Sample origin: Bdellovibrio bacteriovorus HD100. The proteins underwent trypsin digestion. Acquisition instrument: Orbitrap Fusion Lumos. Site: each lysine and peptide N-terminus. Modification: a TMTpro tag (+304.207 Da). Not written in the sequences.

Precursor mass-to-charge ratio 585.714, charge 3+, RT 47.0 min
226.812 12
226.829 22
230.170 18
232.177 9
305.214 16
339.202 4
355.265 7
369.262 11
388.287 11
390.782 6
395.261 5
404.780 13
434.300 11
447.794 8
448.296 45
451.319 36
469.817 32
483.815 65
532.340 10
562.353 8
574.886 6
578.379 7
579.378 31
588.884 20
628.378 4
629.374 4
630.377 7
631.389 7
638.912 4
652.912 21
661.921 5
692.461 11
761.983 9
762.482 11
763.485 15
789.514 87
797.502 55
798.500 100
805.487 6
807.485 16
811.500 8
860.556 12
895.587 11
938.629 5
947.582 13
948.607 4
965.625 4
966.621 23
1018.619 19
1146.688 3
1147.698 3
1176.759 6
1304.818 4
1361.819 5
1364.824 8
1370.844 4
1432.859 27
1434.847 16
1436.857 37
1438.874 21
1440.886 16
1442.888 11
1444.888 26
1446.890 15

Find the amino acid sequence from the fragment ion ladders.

The precursor appears at m/z 585.714 with charge 3+; its neutral mass is 1754.120 Da.

y series read C-terminus first; origin at water plus a proton (19.018):
y1 451.319: +432.301 = K(+304.21)
y2 579.378: +128.059 = Q
y3 692.461: +113.083 = L/I
y4 789.514: +97.053 = P
y5 860.556: +71.042 = A
y6 947.582: +87.026 = S
y7 1018.619: +71.037 = A
Final y -> MH+: 736.51 = K(+304.21) with the terminal +304.21

The b-ion series, read from the N-terminus, with a start of 1.007 (one proton):
b 895.587: +894.580 = residues not identified by this step
b 966.621: +71.034 = A
b 1176.759: +210.138 = a gap that may be L/I + P (this step gives no order)
b 1304.818: +128.059 = Q
Going from the last b ion to the whole peptide (MH+ minus water): 432.30 = K(+304.21)

Sequence matched: KASAPLQK (theoretical mass 1754.124 Da). The ladders do not distinguish L from I.

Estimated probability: 0.99
Annotated peaks: 305.214 (cleaved tag), 339.202 (internal PLQ), 369.262 (b1++), 395.261 (y4++), 404.780 (b2++), 448.296 (b3++), 451.319 (y1), 483.815 (b4++), 532.340 (b5++), 562.353 (y2-NH3), 579.378 (y2), 588.884 (b6++), 652.912 (b7++), 692.461 (y3), 789.514 (y4), 860.556 (y5), 895.587 (b3), 938.629 (a4), 947.582 (y6), 948.607 (b4-H2O), 966.621 (b4), 1018.619 (y7), 1176.759 (b6), 1304.818 (b7)